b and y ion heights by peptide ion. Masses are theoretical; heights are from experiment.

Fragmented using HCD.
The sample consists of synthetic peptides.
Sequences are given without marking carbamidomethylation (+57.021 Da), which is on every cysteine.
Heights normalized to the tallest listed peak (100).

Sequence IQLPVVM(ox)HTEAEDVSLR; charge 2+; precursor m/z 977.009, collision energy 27
	mz 175.119 intens 3 [y1]
	mz 242.150 intens 31 [b2]
	mz 288.203 intens 1 [y2]
	mz 355.234 intens 11 [b3]
	mz 375.235 intens 5 [y3]
	mz 474.303 intens 12 [y4]
	mz 551.355 intens 4 [b5]
	mz 589.330 intens 3 [y5]
	mz 650.424 intens 5 [b6]
	mz 652.301 intens 2 [y11++]
	mz 701.835 intens 6 [y12++]
	mz 718.373 intens 2 [y6]
	mz 789.410 intens 6 [y7]
	mz 797.459 intens 2 [b7]
	mz 799.896 intens 100 [y14++]
	mz 856.438 intens 39 [y15++]
	mz 918.453 intens 5 [y8]
	mz 920.467 intens 3 [y16++]
	mz 934.518 intens 3 [b8]
	mz 1019.500 intens 10 [y9]
	mz 1156.559 intens 17 [y10]
	mz 1235.645 intens 2 [b11]
	mz 1303.595 intens 13 [y11]
	mz 1402.663 intens 7 [y12]
	mz 1479.715 intens 5 [b13]
	mz 1501.732 intens 2 [y13]
	mz 1578.783 intens 2 [b14]
	mz 1598.784 intens 22 [y14]
	mz 1711.868 intens 4 [y15]

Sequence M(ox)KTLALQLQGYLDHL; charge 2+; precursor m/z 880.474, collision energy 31
	mz 269.161 intens 68 [y2]
	mz 276.138 intens 100 [b2]
	mz 377.185 intens 48 [b3]
	mz 384.188 intens 32 [y3]
	mz 490.269 intens 17 [b4]
	mz 497.272 intens 22 [y4]
	mz 561.307 intens 23 [b5]
	mz 660.335 intens 12 [y5]
	mz 674.391 intens 19 [b6]
	mz 717.357 intens 48 [y6]
	mz 802.449 intens 11 [b7]
	mz 806.956 intens 4 [y14++]
	mz 814.927 intens 6 [b14++]
	mz 845.415 intens 21 [y7]
	mz 915.533 intens 7 [b8]
	mz 958.499 intens 36 [y8]
	mz 1043.592 intens 5 [b9]
	mz 1086.558 intens 25 [y9]
	mz 1199.642 intens 44 [y10]
	mz 1263.677 intens 2 [b11]
	mz 1270.679 intens 40 [y11]
	mz 1376.761 intens 2 [b12]
	mz 1383.763 intens 25 [y12]
	mz 1484.811 intens 28 [y13]
	mz 1491.788 intens 4 [b13]

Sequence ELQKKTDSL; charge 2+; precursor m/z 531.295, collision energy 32
	mz 132.102 intens 27 [y1]
	mz 219.134 intens 54 [y2]
	mz 243.134 intens 20 [b2]
	mz 334.161 intens 5 [y3]
	mz 371.193 intens 9 [b3]
	mz 410.232 intens 31 [y7++]
	mz 422.232 intens 21 [b7++]
	mz 435.209 intens 5 [y4]
	mz 465.748 intens 78 [b8++]
	mz 466.774 intens 53 [y8++]
	mz 499.287 intens 30 [b4]
	mz 563.304 intens 65 [y5]
	mz 627.382 intens 10 [b5]
	mz 691.398 intens 100 [y6]
	mz 728.430 intens 9 [b6]
	mz 819.457 intens 56 [y7]
	mz 843.457 intens 17 [b7]
	mz 930.489 intens 15 [b8]

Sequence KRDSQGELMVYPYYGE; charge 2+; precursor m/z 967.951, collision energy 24
	mz 148.060 intens 5 [y1]
	mz 205.082 intens 9 [y2]
	mz 368.145 intens 15 [y3]
	mz 400.230 intens 4 [b3]
	mz 572.793 intens 6 [b10++]
	mz 628.261 intens 100 [y5]
	mz 654.324 intens 15 [b11++]
	mz 702.851 intens 13 [b12++]
	mz 784.382 intens 42 [b13++]
	mz 791.325 intens 51 [y6]
	mz 801.385 intens 7 [b7]
	mz 865.914 intens 57 [b14++]
	mz 894.425 intens 32 [b15++]
	mz 903.904 intens 4 [y15++]
	mz 914.469 intens 11 [b8]
	mz 1045.510 intens 10 [b9]
	mz 1144.578 intens 39 [b10]
	mz 1307.641 intens 54 [b11]

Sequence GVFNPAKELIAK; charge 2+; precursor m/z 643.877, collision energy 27
	mz 147.113 intens 23 [y1]
	mz 157.097 intens 7 [b2]
	mz 218.150 intens 37 [y2]
	mz 304.166 intens 15 [b3]
	mz 331.234 intens 8 [y3]
	mz 418.208 intens 9 [b4]
	mz 435.276 intens 21 [y8++]
	mz 444.318 intens 7 [y4]
	mz 492.298 intens 35 [y9++]
	mz 565.832 intens 77 [y10++]
	mz 573.361 intens 8 [y5]
	mz 843.436 intens 10 [b8]
	mz 869.545 intens 100 [y8]
	mz 956.520 intens 29 [b9]
	mz 983.588 intens 24 [y9]
	mz 1069.604 intens 34 [b10]
	mz 1130.657 intens 28 [y10]
	mz 1140.641 intens 23 [b11]

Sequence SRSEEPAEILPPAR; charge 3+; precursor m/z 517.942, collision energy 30
	mz 175.119 intens 5 [y1]
	mz 220.634 intens 16 [y4++]
	mz 244.140 intens 1 [b2]
	mz 246.156 intens 1 [y2]
	mz 277.176 intens 2 [y5++]
	mz 295.132 intens 1 [b5++]
	mz 343.209 intens 10 [y3]
	mz 343.659 intens 7 [b6++]
	mz 379.177 intens 4 [b7++]
	mz 440.262 intens 100 [y4]
	mz 443.699 intens 14 [b8++]
	mz 460.215 intens 2 [b4]
	mz 482.285 intens 1 [y9++]
	mz 500.241 intens 4 [b9++]
	mz 553.346 intens 25 [y5]
	mz 589.258 intens 18 [b5]
	mz 666.430 intens 11 [y6]
	mz 686.310 intens 1 [b6]
	mz 757.348 intens 14 [b7]
	mz 795.472 intens 7 [y7]
	mz 866.509 intens 2 [y8]
	mz 886.390 intens 58 [b8]
	mz 999.474 intens 26 [b9]
	mz 1112.558 intens 3 [b10]

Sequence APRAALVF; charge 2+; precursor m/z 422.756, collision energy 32
	mz 166.086 intens 61 [y1]
	mz 169.097 intens 1 [b2]
	mz 198.621 intens 1 [b4++]
	mz 234.140 intens 1 [b5++]
	mz 265.155 intens 5 [y2]
	mz 290.682 intens 1 [b6++]
	mz 325.198 intens 3 [b3]
	mz 396.235 intens 3 [b4]
	mz 449.276 intens 1 [y4]
	mz 467.272 intens 17 [b5]
	mz 580.357 intens 100 [b6]
	mz 676.414 intens 1 [y6]
	mz 679.425 intens 30 [b7]
	mz 773.467 intens 1 [y7]

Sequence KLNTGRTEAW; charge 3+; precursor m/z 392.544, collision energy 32
	mz 205.097 intens 83 [y1]
	mz 242.186 intens 12 [b2]
	mz 276.134 intens 9 [y2]
	mz 335.703 intens 6 [b6++]
	mz 356.229 intens 4 [b3]
	mz 386.227 intens 9 [b7++]
	mz 450.749 intens 100 [b8++]
	mz 486.267 intens 23 [b9++]
	mz 900.490 intens 16 [b8]

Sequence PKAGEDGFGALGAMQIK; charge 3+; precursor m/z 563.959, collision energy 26
	mz 147.113 intens 6 [y1]
	mz 226.155 intens 5 [b2]
	mz 260.197 intens 4 [y2]
	mz 295.670 intens 1 [y5++]
	mz 297.192 intens 1 [b3]
	mz 299.645 intens 1 [b6++]
	mz 324.181 intens 1 [y6++]
	mz 328.156 intens 1 [b7++]
	mz 354.214 intens 1 [b4]
	mz 380.723 intens 19 [y7++]
	mz 388.255 intens 3 [y3]
	mz 401.690 intens 3 [b8++]
	mz 430.201 intens 5 [b9++]
	mz 444.752 intens 1 [y9++]
	mz 465.719 intens 15 [b10++]
	mz 483.256 intens 3 [b5]
	mz 518.286 intens 1 [y10++]
	mz 519.296 intens 12 [y4]
	mz 522.261 intens 7 [b11++]
	mz 550.772 intens 2 [b12++]
	mz 586.291 intens 2 [b13++]
	mz 590.333 intens 14 [y5]
	mz 598.283 intens 4 [b6]
	mz 647.354 intens 100 [y6]
	mz 655.305 intens 7 [b7]
	mz 715.840 intens 2 [b15++]
	mz 760.439 intens 25 [y7]
	mz 796.909 intens 1 [y16++]
	mz 802.373 intens 7 [b8]
	mz 831.476 intens 5 [y8]
	mz 859.394 intens 9 [b9]
	mz 888.497 intens 11 [y9]
	mz 930.432 intens 28 [b10]
	mz 1043.516 intens 1 [b11]

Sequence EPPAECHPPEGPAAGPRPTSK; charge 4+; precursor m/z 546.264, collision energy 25
	mz 147.113 intens 2 [y1]
	mz 227.103 intens 23 [b2]
	mz 324.155 intens 1 [b3]
	mz 411.166 intens 1 [b7++]
	mz 422.226 intens 1 [y13+++]
	mz 454.577 intens 8 [y14+++]
	mz 459.692 intens 2 [b8++]
	mz 491.277 intens 1 [y10++]
	mz 500.264 intens 1 [y15+++]
	mz 519.788 intens 1 [y11++]
	mz 524.235 intens 2 [b5]
	mz 553.607 intens 4 [y16+++]
	mz 596.621 intens 1 [y17+++]
	mz 620.300 intens 4 [y18+++]
	mz 632.836 intens 5 [y13++]
	mz 650.304 intens 1 [b19+++]
	mz 652.651 intens 100 [y19+++]
	mz 679.315 intens 2 [b20+++]
	mz 681.362 intens 7 [y14++]
	mz 821.325 intens 2 [b7]

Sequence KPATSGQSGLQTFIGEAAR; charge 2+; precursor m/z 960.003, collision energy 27
	mz 175.119 intens 15 [y1]
	mz 226.155 intens 14 [b2]
	mz 297.192 intens 16 [b3]
	mz 317.193 intens 13 [y3]
	mz 485.272 intens 15 [b5]
	mz 503.257 intens 28 [y5]
	mz 542.293 intens 10 [b6]
	mz 670.352 intens 17 [b7]
	mz 757.384 intens 13 [b8]
	mz 763.410 intens 9 [y7]
	mz 814.405 intens 11 [b9]
	mz 847.429 intens 15 [y17++]
	mz 864.457 intens 22 [y8]
	mz 895.955 intens 100 [y18++]
	mz 927.489 intens 24 [b10]
	mz 992.516 intens 16 [y9]
	mz 1162.621 intens 27 [y11]
	mz 1249.654 intens 25 [y12]
	mz 1416.748 intens 12 [b14]
	mz 1434.734 intens 32 [y14]
	mz 1602.812 intens 15 [b16]
	mz 1622.813 intens 30 [y16]
	mz 1790.903 intens 13 [y18]